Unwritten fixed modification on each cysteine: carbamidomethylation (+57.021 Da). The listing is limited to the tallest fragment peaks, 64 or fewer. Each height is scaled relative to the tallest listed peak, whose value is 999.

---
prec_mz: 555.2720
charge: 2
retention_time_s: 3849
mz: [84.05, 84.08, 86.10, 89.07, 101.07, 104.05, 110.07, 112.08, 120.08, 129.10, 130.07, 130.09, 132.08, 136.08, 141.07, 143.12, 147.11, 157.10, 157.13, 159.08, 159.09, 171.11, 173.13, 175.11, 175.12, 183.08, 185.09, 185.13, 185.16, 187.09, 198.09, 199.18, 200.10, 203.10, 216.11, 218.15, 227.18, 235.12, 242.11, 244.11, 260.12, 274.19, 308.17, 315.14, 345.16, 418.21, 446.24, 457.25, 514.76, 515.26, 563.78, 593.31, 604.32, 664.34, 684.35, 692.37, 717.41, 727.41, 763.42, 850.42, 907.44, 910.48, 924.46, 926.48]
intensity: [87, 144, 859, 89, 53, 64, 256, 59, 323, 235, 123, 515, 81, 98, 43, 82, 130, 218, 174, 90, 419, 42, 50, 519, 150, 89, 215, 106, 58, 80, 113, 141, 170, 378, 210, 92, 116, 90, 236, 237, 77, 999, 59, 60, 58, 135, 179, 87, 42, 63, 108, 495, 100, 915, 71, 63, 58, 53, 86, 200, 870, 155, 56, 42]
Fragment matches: 120.08 is immonium F; 141.07 is TG-H2O internal; 159.08 is TG internal; 159.09 is immonium W; 175.11 is a2+; 175.12 is y1+; 185.09 is b2-H2O+; 203.10 is b2+; 216.11 is GW-CO internal; 242.11 is b3-H2O+; 244.11 is GW internal; 260.12 is b3+; 274.19 is y2+; 315.14 is GWA internal; 345.16 is TGW internal; 446.24 is y4+; 593.31 is y5+; 664.34 is y6+; 850.42 is y7+; 907.44 is y8+
Ranking:
- TTGWAFGDVR (0.99)
Mods: none
Molecular formula: C50H72N14O15
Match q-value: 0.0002
Observed mass: 1108.529 Da

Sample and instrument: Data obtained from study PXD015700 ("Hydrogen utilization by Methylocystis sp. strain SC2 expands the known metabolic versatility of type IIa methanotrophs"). The origin of the sample is Methylocystis hydrogenophila. Sample details: strain: SC2; material: cells. Protein cleavage by trypsin. The experiment used Q Exactive as its mass spectrometer.